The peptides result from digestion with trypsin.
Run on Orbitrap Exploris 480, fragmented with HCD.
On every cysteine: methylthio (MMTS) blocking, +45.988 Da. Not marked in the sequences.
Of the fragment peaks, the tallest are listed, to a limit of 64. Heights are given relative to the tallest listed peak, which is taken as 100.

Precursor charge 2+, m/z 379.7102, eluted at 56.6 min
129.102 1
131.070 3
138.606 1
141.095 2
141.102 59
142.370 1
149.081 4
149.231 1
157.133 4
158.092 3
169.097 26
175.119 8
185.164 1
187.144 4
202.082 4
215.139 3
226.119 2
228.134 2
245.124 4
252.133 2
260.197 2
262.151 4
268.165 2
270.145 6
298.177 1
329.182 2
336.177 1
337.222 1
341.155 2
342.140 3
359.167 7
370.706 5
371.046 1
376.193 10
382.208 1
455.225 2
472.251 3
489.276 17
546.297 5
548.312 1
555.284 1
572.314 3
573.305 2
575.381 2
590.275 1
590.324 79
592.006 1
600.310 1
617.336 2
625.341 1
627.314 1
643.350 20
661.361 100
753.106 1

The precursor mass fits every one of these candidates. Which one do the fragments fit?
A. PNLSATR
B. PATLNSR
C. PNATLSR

Chosen: B (PATLNSR).

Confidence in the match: 99%
Labelled peaks:
m/z 141.102: a2
m/z 158.092: y1-NH3
m/z 169.097: b2
m/z 175.119: y1
m/z 187.144: internal TL-CO
m/z 202.082: internal NS
m/z 215.139: internal TL
m/z 228.134: internal LN
m/z 245.124: y2-NH3
m/z 252.133: b3-H2O
m/z 262.151: y2
m/z 270.145: b3
m/z 329.182: internal TLN
m/z 359.167: y3-NH3
m/z 370.706: prec-H2O++
m/z 376.193: y3
m/z 472.251: y4-NH3
m/z 489.276: y4
m/z 572.314: y5-H2O
m/z 590.324: y5
m/z 643.350: y6-H2O
m/z 661.361: y6